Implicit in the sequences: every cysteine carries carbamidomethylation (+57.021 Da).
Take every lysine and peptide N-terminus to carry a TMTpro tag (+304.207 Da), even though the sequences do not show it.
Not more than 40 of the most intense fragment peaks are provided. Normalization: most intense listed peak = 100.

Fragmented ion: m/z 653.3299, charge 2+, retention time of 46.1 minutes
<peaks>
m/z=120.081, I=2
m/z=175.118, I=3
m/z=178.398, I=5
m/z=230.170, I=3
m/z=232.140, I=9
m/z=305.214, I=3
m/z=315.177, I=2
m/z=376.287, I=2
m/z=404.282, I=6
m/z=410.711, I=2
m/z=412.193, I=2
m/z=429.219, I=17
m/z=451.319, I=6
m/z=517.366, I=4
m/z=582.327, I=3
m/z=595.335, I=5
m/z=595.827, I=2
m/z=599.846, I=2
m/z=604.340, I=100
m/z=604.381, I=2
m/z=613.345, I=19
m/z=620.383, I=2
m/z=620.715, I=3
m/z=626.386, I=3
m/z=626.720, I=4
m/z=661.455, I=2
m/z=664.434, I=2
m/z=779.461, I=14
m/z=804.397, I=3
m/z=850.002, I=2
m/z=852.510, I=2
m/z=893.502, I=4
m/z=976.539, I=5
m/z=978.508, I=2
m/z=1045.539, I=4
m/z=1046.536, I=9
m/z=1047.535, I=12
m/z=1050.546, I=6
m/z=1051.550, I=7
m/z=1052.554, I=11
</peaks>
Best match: VLFDNT(+79.97)GR
How sure: 99%
Formula: C48[13C]7H90N13[15N]2O19P | Share of listed intensity explained: 60% | Cleavages seen: 7 of 7 | Source protein: AP-1 complex subunit mu-1 (AP1M1, Q9BXS5) | Location: 218-225 | Taxon: Homo sapiens | Measured neutral mass: 1304.645 Da
Fragment ions:
| m/z | ion |
|---|---|
| 120.081 | imm F |
| 175.118 | y1 |
| 232.140 | y2 |
| 305.214 | tag ion |
| 315.177 | y3-H3PO4 |
| 376.287 | a1 |
| 404.282 | b1 |
| 429.219 | y4-H3PO4 |
| 517.366 | b2 |
| 604.340 | prec-H3PO4^2 |
| 664.434 | b3 |
| 779.461 | b4 |
| 804.397 | y7-H3PO4 |
| 893.502 | b5 |
| 976.539 | b6-H3PO4 |

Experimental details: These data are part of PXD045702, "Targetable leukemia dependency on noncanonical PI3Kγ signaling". The biological material was derived from Homo sapiens. Urea lysis, reduction/alkylation, LysC/trypsin digestion, TMTpro-18plex labelling, Fe-NTA phosphopeptide enrichment (mini-phos), StageTip desalting; nanoLC on Accucore C18 column, Orbitrap Fusion Lumos with FAIMSpro, high-resolution MS2. Conditions of this sample: extract: phosphopeptide enrichment (Fe-NTA). Enzyme: trypsin. The fragmentation method was HCD, and the measurements were made on Orbitrap Fusion Lumos.